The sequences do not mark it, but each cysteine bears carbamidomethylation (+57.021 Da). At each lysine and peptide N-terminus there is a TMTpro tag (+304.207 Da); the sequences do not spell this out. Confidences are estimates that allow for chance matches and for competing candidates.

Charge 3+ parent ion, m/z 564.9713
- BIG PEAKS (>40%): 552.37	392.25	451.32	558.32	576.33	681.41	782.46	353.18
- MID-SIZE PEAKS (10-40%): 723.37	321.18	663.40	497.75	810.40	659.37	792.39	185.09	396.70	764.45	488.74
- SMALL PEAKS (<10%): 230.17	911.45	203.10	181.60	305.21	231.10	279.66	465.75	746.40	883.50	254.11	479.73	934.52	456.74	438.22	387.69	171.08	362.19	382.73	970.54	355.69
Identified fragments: 552.37 is y2 | 392.25 is b1 | 451.32 is y1 | 558.32 is b3-H2O | 576.33 is b3 | 681.41 is y3 | 782.46 is y4 | 723.37 is b4 | 663.40 is y3-H2O | 810.40 is b5 | 659.37 is b4-CH4SO | 792.39 is b5-H2O | 185.09 is int PS | 764.45 is y4-H2O | 911.45 is b6 | 203.10 is int TT | 305.21 is tag ion | 231.10 is int TE | 746.40 is b5-CH4SO | 883.50 is y5 | 382.73 is y4-H2O^2 | 970.54 is y6
Candidate peptides:
1) SPSM(ox)STTETK (99%)
Modifications: oxidation on M4
Elemental formula: C58[13C]14H123N13[15N]4O26S
Calculated mass: 1691.8897 Da
Share of listed intensity explained: 76%
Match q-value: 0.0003
Protein: Calpastatin (Cast, P51125)
Observed mass: 1691.892 Da
Order not fixed by the main ion series: P2-S3

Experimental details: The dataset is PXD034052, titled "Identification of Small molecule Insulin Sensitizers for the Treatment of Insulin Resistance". The sample was taken from Mus musculus. Recorded for this sample: multiplex: pooled TMTpro-16plex channels of mixed experimental conditions. Proteolysis: trypsin. Mass spectrometer: Orbitrap Eclipse. Fragmentation method: HCD.